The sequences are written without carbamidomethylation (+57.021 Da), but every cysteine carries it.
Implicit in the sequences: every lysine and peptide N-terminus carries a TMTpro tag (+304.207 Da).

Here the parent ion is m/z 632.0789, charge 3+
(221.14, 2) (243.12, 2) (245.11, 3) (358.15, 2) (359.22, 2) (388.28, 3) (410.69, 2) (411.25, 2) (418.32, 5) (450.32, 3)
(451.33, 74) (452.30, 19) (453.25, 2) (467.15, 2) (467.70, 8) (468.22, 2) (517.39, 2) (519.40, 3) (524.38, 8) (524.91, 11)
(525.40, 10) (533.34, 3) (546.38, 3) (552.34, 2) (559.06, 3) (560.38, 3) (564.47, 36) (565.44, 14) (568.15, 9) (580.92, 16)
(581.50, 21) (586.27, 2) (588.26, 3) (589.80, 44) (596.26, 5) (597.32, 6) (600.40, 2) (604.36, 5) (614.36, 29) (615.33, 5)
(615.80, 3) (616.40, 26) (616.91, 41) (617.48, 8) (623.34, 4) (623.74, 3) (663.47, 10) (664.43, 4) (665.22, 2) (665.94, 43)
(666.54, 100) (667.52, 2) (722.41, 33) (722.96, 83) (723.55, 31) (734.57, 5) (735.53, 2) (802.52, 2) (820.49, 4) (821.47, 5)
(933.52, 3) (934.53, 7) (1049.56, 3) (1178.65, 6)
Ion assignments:
m/z 451.33: y1
m/z 564.47: y2
m/z 663.47: y3
m/z 734.57: y4
m/z 934.53: b7
m/z 524.38: b8 2+
m/z 580.92: b9 2+
m/z 616.40: b10 2+
m/z 665.94: b11 2+
m/z 722.96: b12 2+
m/z 546.38: y2-H2O
m/z 560.38: b3-H2O
m/z 452.30: y1 iso1
m/z 565.44: y2 iso1
m/z 664.43: y3 iso1
m/z 735.53: y4 iso1
ID: SVSSVVALLAVLK (0.90)
Mods: only the fixed ones; Chemical formula: C75[13C]14H158N16[15N]4O23; Precursor error: -0.6 ppm; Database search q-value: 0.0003; Measured neutral mass: 1893.215 Da

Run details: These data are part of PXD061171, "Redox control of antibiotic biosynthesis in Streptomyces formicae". Sample species: Streptomyces formicae. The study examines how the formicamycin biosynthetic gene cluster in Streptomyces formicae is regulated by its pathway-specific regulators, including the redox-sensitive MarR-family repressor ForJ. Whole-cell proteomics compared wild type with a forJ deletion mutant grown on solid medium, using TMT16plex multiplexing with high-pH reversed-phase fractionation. Conditions of this sample: material: whole-cell biomass; medium: SFM agar; time: 5 days growth. Digestion was done with trypsin. MS instrument: Orbitrap Eclipse | fragmentation: CID. Fragment tolerance: 0.5 m/z.